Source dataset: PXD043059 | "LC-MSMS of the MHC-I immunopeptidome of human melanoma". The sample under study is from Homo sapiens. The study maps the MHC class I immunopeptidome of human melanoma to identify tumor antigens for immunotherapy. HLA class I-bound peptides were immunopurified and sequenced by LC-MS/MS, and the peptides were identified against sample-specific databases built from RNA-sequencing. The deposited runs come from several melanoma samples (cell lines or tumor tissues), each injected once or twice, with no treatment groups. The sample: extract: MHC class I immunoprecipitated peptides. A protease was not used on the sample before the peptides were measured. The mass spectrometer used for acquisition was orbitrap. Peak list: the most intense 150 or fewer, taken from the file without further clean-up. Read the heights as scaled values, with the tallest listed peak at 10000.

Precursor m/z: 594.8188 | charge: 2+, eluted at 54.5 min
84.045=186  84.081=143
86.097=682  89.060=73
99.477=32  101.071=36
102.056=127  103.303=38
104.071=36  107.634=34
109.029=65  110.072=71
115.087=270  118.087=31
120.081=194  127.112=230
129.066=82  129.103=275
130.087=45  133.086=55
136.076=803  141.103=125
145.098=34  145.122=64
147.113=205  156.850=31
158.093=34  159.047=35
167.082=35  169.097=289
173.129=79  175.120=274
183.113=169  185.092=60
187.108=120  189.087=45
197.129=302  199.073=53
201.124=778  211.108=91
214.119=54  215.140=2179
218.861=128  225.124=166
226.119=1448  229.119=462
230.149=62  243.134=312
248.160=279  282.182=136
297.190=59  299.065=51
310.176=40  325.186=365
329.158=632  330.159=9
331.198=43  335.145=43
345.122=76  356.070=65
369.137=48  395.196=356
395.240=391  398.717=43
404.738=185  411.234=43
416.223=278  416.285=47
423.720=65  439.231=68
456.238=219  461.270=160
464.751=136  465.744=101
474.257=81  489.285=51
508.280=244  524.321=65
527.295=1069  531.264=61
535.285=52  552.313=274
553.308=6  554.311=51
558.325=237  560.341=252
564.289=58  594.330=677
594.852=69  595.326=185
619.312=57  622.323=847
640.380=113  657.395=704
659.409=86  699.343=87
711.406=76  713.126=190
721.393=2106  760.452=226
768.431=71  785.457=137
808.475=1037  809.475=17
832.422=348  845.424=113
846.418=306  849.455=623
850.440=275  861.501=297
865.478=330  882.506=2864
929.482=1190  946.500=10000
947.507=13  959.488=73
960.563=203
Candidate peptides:
1. EIPQVNIM(+15.99)TK 0.99
Modified residues: oxidation on M8; Chemical formula: C51H89N13O17S; Calculated mass: 1187.6220 Da; Precursor mass error: +0.9 ppm; Cleavages seen: 8 of 9; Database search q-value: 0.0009; Protein match: GPN-loop GTPase 3 (GPN3, Q9UHW5); Protein's organism: Homo sapiens; Order not shown by the fragments: E1-I2
Annotated peaks: 946.500 [y8]; 882.506 [y8-CH4SO]; 215.140 [a2]; 721.393 [y6]; 226.119 [int PQ]; 929.482 [y8-NH3]; 622.323 [y5]; 657.395 [y6-CH4SO]; 86.097 [imm(L/I)]; 849.455 [y7]; 325.186 [int PQV]; 395.196 [y3]; 832.422 [y7-NH3]; 243.134 [b2]; 248.160 [y2]; 416.223 [y7-H2O(2+)]; 129.103 [y1-H2O]; 552.313 [int PQVNI]; 508.280 [y4]; 558.325 [y5-CH4SO]; 147.113 [y1]; 84.045 [imm(E-H2O)]; 225.124 [b2-H2O]; 84.081 [imm(K-NH3)]; 785.457 [y7-CH4SO]; 464.751 [y8-H2O(2+)]; 102.056 [a1]; 439.231 [int PQVN]; 230.149 [y2-H2O]; 214.119 [int VN]; 130.087 [y1-NH3]; 331.198 [y3-CH4SO]; 101.071 [imm(Q)]; 947.507 [y8+i]